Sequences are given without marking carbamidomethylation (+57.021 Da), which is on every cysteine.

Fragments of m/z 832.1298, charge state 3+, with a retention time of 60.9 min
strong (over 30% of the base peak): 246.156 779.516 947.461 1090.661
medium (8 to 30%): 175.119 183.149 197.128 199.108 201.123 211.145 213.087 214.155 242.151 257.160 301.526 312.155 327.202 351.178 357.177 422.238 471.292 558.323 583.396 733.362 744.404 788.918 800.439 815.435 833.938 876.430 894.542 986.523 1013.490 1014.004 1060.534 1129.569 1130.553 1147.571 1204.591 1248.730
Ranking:
1. AAAHPDGIVDLSVGTPVDPVPVVIR [probable]
Mods: none | Molecular formula: C112H184N30O34 | Theoretical neutral mass: 2493.3591 Da | Mass error: +3.4 ppm | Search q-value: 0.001 | Cleavage: one end was not made by the enzyme | Order not fixed by the main ion series: A1-H4, P5-I8, V9-D10, G14-T15, P16-V17, P19-V20, P21-I24
Fragment annotation: y1 175.119; y5 583.396; y7 779.516; y8 894.542; y10 1090.661; y12 1248.730; b4 351.178; b8 733.362; b10 947.461; b11 1060.534; b12 1147.571; b12-H2O 1129.569; int(PV) 197.128; int(TP) 199.108; int(LS) 201.123; int(PD) 213.087; int(PVD) 312.155

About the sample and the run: Sample from Streptomyces peucetius subsp. caesius. Peptides were generated by digestion with trypsin. The instrument in this experiment was Q Exactive HF; ions were fragmented by HCD.